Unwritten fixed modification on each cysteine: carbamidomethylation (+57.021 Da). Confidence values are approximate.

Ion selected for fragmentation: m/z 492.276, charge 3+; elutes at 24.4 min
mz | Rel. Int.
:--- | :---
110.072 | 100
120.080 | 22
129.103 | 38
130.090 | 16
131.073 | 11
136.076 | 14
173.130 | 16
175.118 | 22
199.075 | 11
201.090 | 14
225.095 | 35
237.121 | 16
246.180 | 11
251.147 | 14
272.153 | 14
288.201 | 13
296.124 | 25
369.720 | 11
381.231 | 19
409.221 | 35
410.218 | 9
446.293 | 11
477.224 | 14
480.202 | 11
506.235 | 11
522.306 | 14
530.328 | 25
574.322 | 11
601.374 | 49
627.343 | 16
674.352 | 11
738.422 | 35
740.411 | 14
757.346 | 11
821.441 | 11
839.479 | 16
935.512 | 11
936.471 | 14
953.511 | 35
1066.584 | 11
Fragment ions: imm(H) at 110.072, y(5) at 601.374, y(6) at 738.422, b(4) at 409.221, b(2) at 225.095, y(8) at 953.511, y(4) at 530.328, y(1) at 175.118, y(7) at 839.479, b(5) at 522.306, y(2) at 288.201, y(9) at 1066.584, y(6)^2 at 369.720, y(8)-H2O at 935.512
Sequences that fit:
1) HSALINTHAELLR (very high)
Molecular formula: C64H107N21O19; Theoretical neutral mass: 1473.8052 Da; Matched intensity: 52%; Cleavages seen: 9 of 12; From protein: Huntingtin-interacting protein 1-related protein (Q6X276); Protein positions: 454-466; Precursor neutral mass: 1473.806 Da

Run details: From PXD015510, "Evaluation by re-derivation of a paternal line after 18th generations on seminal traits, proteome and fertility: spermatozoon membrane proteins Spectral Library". The specimen is from Oryctolagus cuniculus cuniculus. Sample details: strain: paternal line R; material: spermatozoa. Proteins were digested with trypsin. Acquisition instrument: TripleTOF 5600.